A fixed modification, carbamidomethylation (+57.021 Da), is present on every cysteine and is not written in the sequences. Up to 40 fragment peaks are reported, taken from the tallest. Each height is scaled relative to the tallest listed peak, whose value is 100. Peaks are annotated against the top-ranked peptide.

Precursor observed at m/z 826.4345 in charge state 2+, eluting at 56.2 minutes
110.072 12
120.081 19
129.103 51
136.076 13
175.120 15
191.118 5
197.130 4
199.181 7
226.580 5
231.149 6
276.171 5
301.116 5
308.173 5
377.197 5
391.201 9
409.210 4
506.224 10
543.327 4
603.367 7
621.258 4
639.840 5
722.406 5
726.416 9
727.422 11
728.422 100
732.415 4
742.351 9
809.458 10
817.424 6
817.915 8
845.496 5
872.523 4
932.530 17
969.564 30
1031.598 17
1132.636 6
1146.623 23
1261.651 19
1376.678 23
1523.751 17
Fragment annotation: y1 = 175.120 | y3 = 377.197 | y5 = 603.367 | y6 = 732.415 | y7 = 845.496 | y8 = 932.530 | y9 = 1031.598 | y10 = 1146.623 | y11 = 1261.651 | y12 = 1376.678 | y13 = 1523.751 | b2 = 276.171 | b3 = 391.201 | b4 = 506.224 | b5 = 621.258 | prec-H2O++ = 817.424 | prec-NH3++ = 817.915 | F immonium = 120.081
Likeliest peptide: KFDN(deam)DVSLEIIAMR
Probability: 0.90
PTMs: deamidation on N4
Error: +15.6 ppm
Explained intensity: 41%
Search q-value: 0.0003
Precursor neutral mass: 1650.854 Da

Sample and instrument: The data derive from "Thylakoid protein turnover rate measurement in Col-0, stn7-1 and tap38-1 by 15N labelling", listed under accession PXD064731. The sample material stems from Arabidopsis thaliana. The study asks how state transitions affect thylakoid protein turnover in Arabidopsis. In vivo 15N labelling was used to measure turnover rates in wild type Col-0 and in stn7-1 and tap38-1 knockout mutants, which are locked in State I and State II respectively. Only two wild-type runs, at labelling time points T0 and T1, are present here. Sample conditions: strain: Col-0; genotype: wild type; treatment: 15N metabolic labelling. Protein digestion was performed with trypsin. Spectra were acquired by HCD fragmentation; the instrument was Orbitrap Exploris 240.